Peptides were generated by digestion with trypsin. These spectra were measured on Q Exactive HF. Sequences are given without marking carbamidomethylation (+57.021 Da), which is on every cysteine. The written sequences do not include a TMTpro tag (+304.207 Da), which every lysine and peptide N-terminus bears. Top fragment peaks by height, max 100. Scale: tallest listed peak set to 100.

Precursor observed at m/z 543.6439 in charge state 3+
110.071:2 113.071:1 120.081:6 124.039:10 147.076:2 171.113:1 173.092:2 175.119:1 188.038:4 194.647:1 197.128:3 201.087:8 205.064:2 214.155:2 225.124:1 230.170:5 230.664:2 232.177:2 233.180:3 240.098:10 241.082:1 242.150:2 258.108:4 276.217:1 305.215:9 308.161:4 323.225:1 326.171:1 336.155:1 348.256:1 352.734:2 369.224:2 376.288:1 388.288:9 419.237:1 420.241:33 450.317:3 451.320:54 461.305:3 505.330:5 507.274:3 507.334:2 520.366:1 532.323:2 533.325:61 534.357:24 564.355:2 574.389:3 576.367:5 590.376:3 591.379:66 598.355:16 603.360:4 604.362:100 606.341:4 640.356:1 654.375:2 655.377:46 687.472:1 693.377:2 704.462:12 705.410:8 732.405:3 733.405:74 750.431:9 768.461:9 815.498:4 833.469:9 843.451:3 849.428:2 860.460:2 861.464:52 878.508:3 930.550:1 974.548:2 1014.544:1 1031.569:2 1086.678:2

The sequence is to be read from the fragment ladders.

A neutral mass of 1627.910 Da follows from the precursor at m/z 543.6439 with charge 3+.

y series | from C-terminus | start H2O + H+ (19.018):
y1 451.320: +432.302 = K(+304.21)
y2 598.355: +147.035 = M(+15.99)
y3 655.377: +57.022 = G
y4 768.461: +113.084 = L/I
What remains between the final y ion and the whole peptide (MH+)? 860.46 = residues left unassigned

b-ion series, N-terminus onward, starting at 1.007 (a proton):
b1 420.241: +419.234 = D with the terminal +304.21
b2 533.325: +113.084 = L/I
b3 604.362: +71.037 = A
b4 733.405: +129.043 = E
b5 861.464: +128.059 = Q
b6 974.548: +113.084 = L/I
b7 1031.569: +57.021 = G
From the end of the b ladder to the whole peptide (MH+, less water): 579.34 = maybe K(+304.21) + M(+15.99); order not shown

Record: peptide DIAEQLGM[+15.9949]K, matched; mass 1627.910 Da, calculated. These steps cannot tell L from I.

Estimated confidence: secure, 99%
Fragment matches: y1+ 451.320 | y2+ 598.355 | y3+ 655.377 | y4+ 768.461 | b1+ 420.241 | b2+ 533.325 | b3+ 604.362 | b4+ 733.405 | b5+ 861.464 | b6+ 974.548 | b7+ 1031.569 | y2-CH4SO+ 534.357 | y3-CH4SO+ 591.379 | y4-CH4SO+ 704.462 | b5-H2O+ 843.451 | b7-NH3+ 1014.544 | a2+ 505.330 | a3+ 576.367 | a4+ 705.410 | a5+ 833.469 | internal-LG 171.113 | internal-AE-CO 173.092 | internal-AE 201.087 | internal-GM[+15.9949] 205.064 | internal-QL-CO 214.155 | internal-EQ-H2O 240.098 | internal-QL 242.150 | internal-EQ 258.108 | whole tag 305.215